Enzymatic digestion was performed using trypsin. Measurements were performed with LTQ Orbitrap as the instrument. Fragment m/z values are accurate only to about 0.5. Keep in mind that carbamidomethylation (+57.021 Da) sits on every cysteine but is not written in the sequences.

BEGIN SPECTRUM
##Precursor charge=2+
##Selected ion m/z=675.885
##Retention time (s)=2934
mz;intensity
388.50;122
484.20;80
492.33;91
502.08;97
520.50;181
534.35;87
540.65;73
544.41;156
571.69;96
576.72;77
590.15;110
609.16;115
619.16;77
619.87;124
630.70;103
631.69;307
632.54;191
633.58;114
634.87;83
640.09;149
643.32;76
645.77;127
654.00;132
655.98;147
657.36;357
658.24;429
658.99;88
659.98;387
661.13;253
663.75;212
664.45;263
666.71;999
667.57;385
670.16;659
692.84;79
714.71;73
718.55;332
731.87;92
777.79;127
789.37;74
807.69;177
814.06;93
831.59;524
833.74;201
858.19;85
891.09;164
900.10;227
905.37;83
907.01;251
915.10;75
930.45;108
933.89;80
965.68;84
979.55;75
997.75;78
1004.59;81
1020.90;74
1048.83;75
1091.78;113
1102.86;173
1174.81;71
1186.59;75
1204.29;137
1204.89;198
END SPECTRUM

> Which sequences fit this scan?
TFASLISSNGLIK [very strong]

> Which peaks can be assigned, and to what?
m/z 666.71: p-H2O++
m/z 831.59: y8
m/z 718.55: y7
m/z 631.69: y6
m/z 1204.89: b12
m/z 520.50: b5
m/z 807.69: b8
m/z 1102.86: y11
m/z 544.41: y5
m/z 1091.78: b11
m/z 492.33: a5

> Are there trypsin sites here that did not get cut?
No site was missed.

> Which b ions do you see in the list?
b5, b8, b11 and b12.